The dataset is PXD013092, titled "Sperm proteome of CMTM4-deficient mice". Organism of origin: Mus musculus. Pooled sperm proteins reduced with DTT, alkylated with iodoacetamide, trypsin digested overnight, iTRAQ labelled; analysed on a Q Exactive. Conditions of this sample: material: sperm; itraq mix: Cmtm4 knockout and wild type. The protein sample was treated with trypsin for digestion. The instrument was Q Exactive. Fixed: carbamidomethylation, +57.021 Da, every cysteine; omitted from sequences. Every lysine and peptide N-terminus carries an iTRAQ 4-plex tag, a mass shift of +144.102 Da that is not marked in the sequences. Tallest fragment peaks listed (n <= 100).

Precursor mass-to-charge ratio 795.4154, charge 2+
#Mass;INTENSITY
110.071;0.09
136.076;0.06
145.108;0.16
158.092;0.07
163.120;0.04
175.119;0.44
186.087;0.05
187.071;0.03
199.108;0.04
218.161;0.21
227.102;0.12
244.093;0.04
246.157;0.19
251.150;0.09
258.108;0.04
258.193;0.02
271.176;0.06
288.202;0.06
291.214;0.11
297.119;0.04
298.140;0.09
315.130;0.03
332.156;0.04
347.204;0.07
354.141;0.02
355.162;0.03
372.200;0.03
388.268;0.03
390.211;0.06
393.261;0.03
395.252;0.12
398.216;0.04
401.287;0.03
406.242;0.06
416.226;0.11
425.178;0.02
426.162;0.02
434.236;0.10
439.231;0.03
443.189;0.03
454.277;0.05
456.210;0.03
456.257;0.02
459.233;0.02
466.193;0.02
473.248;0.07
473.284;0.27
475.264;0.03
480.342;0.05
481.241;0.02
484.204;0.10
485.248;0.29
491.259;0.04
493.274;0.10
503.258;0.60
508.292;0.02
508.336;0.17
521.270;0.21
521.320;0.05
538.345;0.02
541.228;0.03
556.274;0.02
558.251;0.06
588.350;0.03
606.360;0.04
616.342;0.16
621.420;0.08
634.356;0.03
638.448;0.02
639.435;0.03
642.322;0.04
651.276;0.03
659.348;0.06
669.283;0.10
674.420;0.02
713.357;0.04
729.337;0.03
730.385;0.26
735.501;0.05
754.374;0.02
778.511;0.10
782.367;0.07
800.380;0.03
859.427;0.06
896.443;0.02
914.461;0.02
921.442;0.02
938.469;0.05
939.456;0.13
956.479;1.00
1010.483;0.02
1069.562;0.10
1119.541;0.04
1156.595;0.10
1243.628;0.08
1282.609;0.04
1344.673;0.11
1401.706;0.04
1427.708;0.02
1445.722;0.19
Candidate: TTSSIPEAGEGQIR
How sure: 99%
PTMs: only the fixed ones
Formula: C63[13C]3H112N19[15N]O25
Precursor error: -1.0 ppm
Intensity explained: 66%
Backbone bonds with an ion: 11 of 13
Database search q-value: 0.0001
From protein: Iron-sulfur cluster assembly 2 homolog, mitochondrial (Isca2, Q9DCB8)
Location: 38-51
Precursor neutral mass: 1588.816 Da
Specificity: one end was not made by the enzyme
Interpreted peaks:
- tag ion, 145.108
- y1-NH3, 158.092
- y1, 175.119
- GQ internal, 186.087
- GE internal, 187.071
- PE-CO internal, 199.108
- a1, 218.161
- PE internal, 227.102
- GEG internal, 244.093
- b1, 246.157
- EAG internal, 258.108
- y2-NH3, 271.176
- y2, 288.202
- EGQ-H2O internal, 297.119
- PEA internal, 298.140
- EGQ internal, 315.130
- b2, 347.204
- PEAG internal, 355.162
- a3, 406.242
- b3-H2O, 416.226
- b3, 434.236
- y4-NH3, 456.257
- y4, 473.284
- PEAGE internal, 484.204
- a4, 493.274
- b4-H2O, 503.258
- b4, 521.270
- PEAGEG internal, 541.228
- a5, 606.360
- b5-H2O, 616.342
- b5, 634.356
- y6-NH3, 642.322
- y6, 659.348
- y7-NH3, 713.357
- y7, 730.385
- y8, 859.427
- y9-H2O, 938.469
- y9-NH3, 939.456
- y9, 956.479
- y10, 1069.562
- y11, 1156.595
- y12, 1243.628
- y13, 1344.673